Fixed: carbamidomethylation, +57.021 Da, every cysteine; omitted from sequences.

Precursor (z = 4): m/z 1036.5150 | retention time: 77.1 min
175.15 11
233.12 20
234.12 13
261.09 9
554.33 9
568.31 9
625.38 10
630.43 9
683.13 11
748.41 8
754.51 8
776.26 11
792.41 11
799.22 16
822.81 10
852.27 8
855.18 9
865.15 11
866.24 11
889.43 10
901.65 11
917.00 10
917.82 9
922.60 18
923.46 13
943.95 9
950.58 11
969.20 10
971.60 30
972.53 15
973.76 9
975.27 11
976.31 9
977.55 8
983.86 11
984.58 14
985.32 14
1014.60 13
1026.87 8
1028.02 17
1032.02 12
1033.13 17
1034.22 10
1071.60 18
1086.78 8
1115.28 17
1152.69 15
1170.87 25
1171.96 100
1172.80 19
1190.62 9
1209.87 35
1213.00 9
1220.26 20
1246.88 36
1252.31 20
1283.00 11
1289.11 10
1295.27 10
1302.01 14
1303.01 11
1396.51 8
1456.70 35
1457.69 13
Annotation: 175.15 is y1, 950.58 is y8, 683.13 is y12++, 983.86 is y18++, 1170.87 is y21++, 1220.26 is y22++, 1302.01 is y23++, 1152.69 is y31+++, 1171.96 is y32+++, 261.09 is b2, 630.43 is b5, 1014.60 is b9-H2O, 233.12 is a2
Candidate peptides:
  LFQQLGLMTAKPVLYVCNVDEGDADKGNDKSQAVFDR as its M+1 isotope | 0.40
  LFQQLGLMTAKPVLYVCNVDEGDADKGN[Deamidated]DKSQAVFDR | 0.25
  LFQQLGLMTAKPVLYVCN[Deamidated]VDEGDADKGNDKSQAVFDR | 0.20

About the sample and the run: Organism(s): Methylorubrum extorquens PA1. Experimental condition: strain: PA1; material: bacterial cells. Digestion: trypsin. Acquisition: HCD on Orbitrap Fusion. Fragment m/z values are accurate only to about 0.5.